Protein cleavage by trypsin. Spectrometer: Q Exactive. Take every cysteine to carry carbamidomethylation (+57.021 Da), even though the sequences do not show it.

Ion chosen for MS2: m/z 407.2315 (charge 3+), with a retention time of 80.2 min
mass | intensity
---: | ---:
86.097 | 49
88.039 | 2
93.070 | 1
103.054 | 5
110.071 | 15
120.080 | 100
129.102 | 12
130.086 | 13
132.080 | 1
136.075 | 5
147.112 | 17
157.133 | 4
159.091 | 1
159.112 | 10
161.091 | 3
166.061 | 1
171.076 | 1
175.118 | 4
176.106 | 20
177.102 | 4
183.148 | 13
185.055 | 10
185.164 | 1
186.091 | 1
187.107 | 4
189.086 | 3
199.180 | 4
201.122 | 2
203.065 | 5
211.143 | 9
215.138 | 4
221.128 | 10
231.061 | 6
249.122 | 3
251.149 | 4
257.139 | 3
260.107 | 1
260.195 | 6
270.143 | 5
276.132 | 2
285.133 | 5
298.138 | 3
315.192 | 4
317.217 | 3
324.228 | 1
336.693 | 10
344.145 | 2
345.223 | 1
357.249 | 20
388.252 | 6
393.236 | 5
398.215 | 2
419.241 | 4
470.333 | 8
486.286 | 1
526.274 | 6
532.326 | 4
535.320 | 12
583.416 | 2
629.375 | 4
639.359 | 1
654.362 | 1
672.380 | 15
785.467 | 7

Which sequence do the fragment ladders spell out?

For the precursor at m/z 407.2315 in charge state 3+, the neutral mass is 1218.673 Da.

From the C-terminus, the y series, with water plus one proton (19.018) as its origin:
y1 147.112: +128.094 = K
y2 260.195: +113.083 = L/I
y3 317.217: +57.022 = G
y4 388.252: +71.035 = A
y5 535.320: +147.068 = F
y6 672.380: +137.060 = H
y7 785.467: +113.087 = L/I
Step from the last y ion to MH+: 434.21 = residues left unassigned

What the steps support is [434.21 Da]LHFAGLK; they leave the rest open. Read L as L or I.

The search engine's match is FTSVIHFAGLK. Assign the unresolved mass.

434.21 Da is FTSV, whose residues add up to 434.217.
Its calculated mass is 1218.676 Da, and the precursor gives 1218.673.

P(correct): 99%
Identified fragments:
* 86.097 = imm(L/I)
* 110.071 = imm(H)
* 120.080 = imm(F)
* 129.102 = y1-H2O
* 130.086 = y1-NH3
* 147.112 = y1
* 159.112 = y3++
* 161.091 = internal TS-CO
* 171.076 = internal TS-H2O
* 187.107 = internal SV
* 189.086 = internal TS
* 221.128 = a2
* 249.122 = b2
* 251.149 = internal IH
* 257.139 = internal HF-CO
* 260.195 = y2
* 276.132 = internal FAG
* 285.133 = internal HF
* 317.217 = y3
* 336.693 = y6++
* 388.252 = y4
* 393.236 = y7++
* 398.215 = internal IHF
* 486.286 = y9++
* 535.320 = y5
* 672.380 = y6
* 785.467 = y7